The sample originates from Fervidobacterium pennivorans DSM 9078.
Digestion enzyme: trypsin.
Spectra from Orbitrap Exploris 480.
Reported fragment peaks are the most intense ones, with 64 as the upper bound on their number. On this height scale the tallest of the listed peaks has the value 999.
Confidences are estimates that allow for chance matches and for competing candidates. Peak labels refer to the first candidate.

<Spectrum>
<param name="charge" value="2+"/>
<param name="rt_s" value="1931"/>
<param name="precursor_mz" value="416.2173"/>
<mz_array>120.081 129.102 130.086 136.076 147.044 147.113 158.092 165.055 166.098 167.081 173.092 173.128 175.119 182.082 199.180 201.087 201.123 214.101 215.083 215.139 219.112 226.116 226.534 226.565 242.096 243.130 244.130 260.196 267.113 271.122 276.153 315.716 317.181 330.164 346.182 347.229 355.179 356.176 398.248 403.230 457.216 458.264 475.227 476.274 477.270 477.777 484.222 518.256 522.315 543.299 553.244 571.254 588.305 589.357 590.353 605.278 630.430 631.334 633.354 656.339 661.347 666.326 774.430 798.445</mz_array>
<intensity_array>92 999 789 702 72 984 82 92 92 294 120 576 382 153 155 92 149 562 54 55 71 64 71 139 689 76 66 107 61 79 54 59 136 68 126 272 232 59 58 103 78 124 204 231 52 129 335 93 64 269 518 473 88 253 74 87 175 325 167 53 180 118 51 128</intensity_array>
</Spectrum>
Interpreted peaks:
| m/z | ion |
|---|---|
| 147.113 | y1 |
| 260.196 | y2 |
| 347.229 | y3 |
| 476.274 | y4 |
| 589.357 | y5 |
| 129.102 | y1-H2O |
| 130.086 | y1-NH3 |
| 458.264 | y4-H2O |
| 215.083 | a2 |
| 330.164 | internal-IES |
Putative peptide: [Gln->pyro-Glu]-QMIESLK [high]
Calculated monoisotopic mass: 830.4208 Da | Explained intensity: 29% | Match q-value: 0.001 | Source protein: Protein translocase subunit yajC (Ferpe_1761, H9UE71) | Organism: Fervidobacterium pennivorans
Likely interfering peptide: YMRPLLENGR [z=3] - y1 175.119, y3 346.182, y4 475.227, y5 588.305, b5 661.347, b6 774.430, y7 798.445